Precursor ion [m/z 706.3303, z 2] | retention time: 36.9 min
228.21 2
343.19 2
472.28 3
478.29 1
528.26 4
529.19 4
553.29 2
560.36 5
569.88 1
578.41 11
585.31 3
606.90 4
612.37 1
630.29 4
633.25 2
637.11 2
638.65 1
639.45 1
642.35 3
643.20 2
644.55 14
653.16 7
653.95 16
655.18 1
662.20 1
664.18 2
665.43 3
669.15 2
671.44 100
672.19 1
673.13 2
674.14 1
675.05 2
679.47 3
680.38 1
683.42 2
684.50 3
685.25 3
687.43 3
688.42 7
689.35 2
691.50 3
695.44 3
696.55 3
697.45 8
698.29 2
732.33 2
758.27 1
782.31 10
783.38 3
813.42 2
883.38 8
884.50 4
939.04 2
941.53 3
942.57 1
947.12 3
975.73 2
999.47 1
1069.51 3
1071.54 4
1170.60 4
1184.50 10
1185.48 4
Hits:
#1 [Carbamidomethyl]-VADWTGATYQDK, probability 0.70
Explained peaks:
228.21 2 unassigned
343.19 2 b3+
472.28 3 unassigned
478.29 1 unassigned
528.26 4 unassigned
529.19 4 b4+
553.29 2 y4+
560.36 5 unassigned
569.88 1 unassigned
578.41 11 unassigned
585.31 3 unassigned
606.90 4 unassigned
612.37 1 unassigned
630.29 4 b5+
633.25 2 unassigned
637.11 2 unassigned
638.65 1 unassigned
639.45 1 unassigned
642.35 3 unassigned
643.20 2 unassigned
644.55 14 unassigned
653.16 7 unassigned
653.95 16 unassigned
655.18 1 unassigned
662.20 1 unassigned
664.18 2 unassigned
665.43 3 unassigned
669.15 2 unassigned
671.44 100 unassigned
672.19 1 unassigned
673.13 2 unassigned
674.14 1 unassigned
675.05 2 unassigned
679.47 3 unassigned
680.38 1 unassigned
683.42 2 unassigned
684.50 3 unassigned
685.25 3 unassigned
687.43 3 b6+
688.42 7 unassigned
689.35 2 unassigned
691.50 3 unassigned
695.44 3 unassigned
696.55 3 unassigned
697.45 8 precursor-H2O++
698.29 2 unassigned
732.33 2 unassigned
758.27 1 b7+
782.31 10 y7+
783.38 3 y7+ isotope
813.42 2 unassigned
883.38 8 y8+
884.50 4 y8+ isotope
939.04 2 unassigned
941.53 3 unassigned
942.57 1 unassigned
947.12 3 unassigned
975.73 2 unassigned
999.47 1 unassigned
1069.51 3 y9+
1071.54 4 unassigned
1170.60 4 unassigned
1184.50 10 y10+
1185.48 4 y10+ isotope

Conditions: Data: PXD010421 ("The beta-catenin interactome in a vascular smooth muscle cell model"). Material from Rattus norvegicus was analysed. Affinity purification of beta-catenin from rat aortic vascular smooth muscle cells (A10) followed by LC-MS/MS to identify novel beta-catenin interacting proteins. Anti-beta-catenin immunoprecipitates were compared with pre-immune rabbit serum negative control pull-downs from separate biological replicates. Experimental condition: strain: A10 (ATCC CRL-1476); material: aortic vascular smooth muscle cells; medium: high glucose DMEM with 10% fetal bovine serum; treatment: rabbit serum control pull-down; extract: immunoprecipitate eluate. Digestion of the proteins employed trypsin. Data were collected with CID fragmentation on LTQ Orbitrap Elite. Low-resolution MS/MS; allow 0.5 m/z on fragment masses.